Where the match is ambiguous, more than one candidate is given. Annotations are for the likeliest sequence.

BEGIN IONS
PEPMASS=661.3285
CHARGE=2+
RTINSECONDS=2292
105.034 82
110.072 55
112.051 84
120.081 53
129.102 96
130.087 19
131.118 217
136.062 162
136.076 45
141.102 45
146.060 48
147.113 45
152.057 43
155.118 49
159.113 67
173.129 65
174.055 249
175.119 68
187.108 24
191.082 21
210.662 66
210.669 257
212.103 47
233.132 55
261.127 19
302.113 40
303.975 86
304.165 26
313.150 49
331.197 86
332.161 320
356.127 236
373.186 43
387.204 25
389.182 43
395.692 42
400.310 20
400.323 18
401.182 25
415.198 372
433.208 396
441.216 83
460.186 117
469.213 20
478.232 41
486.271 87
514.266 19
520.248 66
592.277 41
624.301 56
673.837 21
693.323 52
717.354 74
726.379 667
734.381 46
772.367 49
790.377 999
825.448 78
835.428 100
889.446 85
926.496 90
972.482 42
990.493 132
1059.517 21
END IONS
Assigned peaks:
147.11,y(1)
331.20,y(3)
478.23,y(4)
592.28,y(5)
693.32,y(6)
790.38,y(7)
395.69,y(7) 2+
889.45,y(8)
990.49,y(9)
332.16,b(2)
433.21,b(3)
129.10,y(1)-H2O
130.09,y(1)-NH3
726.38,y(7)-CH4SO
772.37,y(7)-H2O
825.45,y(8)-CH4SO
926.50,y(9)-CH4SO
972.48,y(9)-H2O
415.20,b(3)-H2O
514.27,b(4)-H2O
304.17,a(2)
313.15,internal PTN
460.19,internal PTNM[Oxidation]
Interpretation: LW[Dioxidation]TVPTNM[Oxidation]PSK
ID confidence: 0.90
Molecular formula: C58H92N14O19S
Explained intensity: 57%
Backbone bonds with an ion: 8 of 10
Taxon: Mus musculus
Order not fixed by the main ion series: L1-W2, P9-S10

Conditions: The sample material stems from Mus musculus. Proteins were proteolysed with trypsin. The fragments were produced by HCD.